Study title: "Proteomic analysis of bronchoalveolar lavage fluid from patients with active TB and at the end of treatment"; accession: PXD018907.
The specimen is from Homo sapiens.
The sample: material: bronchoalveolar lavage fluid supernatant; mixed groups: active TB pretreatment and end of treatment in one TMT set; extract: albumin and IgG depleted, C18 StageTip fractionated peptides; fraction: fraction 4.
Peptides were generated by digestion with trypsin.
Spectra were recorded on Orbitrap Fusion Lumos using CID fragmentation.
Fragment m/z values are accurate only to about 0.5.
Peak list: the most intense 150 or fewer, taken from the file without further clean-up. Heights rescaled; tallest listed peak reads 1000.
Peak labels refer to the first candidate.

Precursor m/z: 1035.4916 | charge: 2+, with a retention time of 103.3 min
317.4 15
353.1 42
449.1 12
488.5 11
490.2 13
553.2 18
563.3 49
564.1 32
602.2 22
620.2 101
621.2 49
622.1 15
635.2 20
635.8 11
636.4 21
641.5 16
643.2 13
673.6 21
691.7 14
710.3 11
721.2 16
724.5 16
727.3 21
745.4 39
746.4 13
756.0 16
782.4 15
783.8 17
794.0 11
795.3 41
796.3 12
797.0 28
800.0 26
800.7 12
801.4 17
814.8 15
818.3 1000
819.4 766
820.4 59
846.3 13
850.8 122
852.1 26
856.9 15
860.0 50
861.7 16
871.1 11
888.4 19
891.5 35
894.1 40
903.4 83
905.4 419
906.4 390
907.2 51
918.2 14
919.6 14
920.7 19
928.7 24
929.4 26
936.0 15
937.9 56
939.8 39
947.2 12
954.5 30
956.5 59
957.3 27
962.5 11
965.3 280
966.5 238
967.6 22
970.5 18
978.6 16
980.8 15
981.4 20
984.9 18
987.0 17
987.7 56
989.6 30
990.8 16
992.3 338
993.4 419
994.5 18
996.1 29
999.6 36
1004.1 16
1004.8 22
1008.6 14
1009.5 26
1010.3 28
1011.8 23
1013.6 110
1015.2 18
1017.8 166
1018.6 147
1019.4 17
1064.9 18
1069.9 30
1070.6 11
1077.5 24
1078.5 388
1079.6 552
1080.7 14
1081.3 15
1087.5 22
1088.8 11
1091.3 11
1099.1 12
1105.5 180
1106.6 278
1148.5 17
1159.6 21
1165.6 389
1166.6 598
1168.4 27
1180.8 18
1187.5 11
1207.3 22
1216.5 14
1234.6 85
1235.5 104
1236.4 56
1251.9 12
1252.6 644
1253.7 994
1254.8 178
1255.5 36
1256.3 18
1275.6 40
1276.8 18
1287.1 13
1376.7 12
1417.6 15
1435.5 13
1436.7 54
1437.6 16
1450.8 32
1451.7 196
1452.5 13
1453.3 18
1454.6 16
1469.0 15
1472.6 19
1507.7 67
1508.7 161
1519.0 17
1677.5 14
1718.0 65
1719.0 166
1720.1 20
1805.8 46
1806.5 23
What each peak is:
| m/z | ion |
|---|---|
| 818.3 | y(8) |
| 1252.6 | b(9) |
| 905.4 | y(9) |
| 1165.6 | b(8) |
| 1078.5 | b(7) |
| 992.3 | y(10) |
| 965.3 | b(6) |
| 1105.5 | y(11) |
| 620.2 | y(6) |
| 1234.6 | b(9)-H2O |
| 1507.7 | b(12) |
| 1718.0 | b(14) |
| 563.3 | y(5) |
| 621.2 | y(6) M+1 |
| 353.1 | y(3) |
| 795.3 | b(4) |
| 1275.6 | y(13) |
| 1450.8 | b(11) |
| 602.2 | y(6)-H2O |
| 1087.5 | y(11)-H2O |
| 1276.8 | y(13) M+1 |
| 796.3 | b(4) M+1 |
Assignment: [+229.1629]-EEFC[+57.0215]GLLSSPTGPLSSC[+57.0215], secure
Mods: a TMT 6/10/11-plex tag on the N-terminus, carbamidomethylation on C4 and carbamidomethylation on C17
Theoretical neutral mass: 2068.9648 Da
Matched intensity: 35%
Backbone bonds with an ion: 8 of 16
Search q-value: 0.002
Taxon: Homo sapiens
Termini: one end was not made by the enzyme
Order not shown by the fragments: E1-C4, G5-L6, P10-T11, P13-L14, S15-C17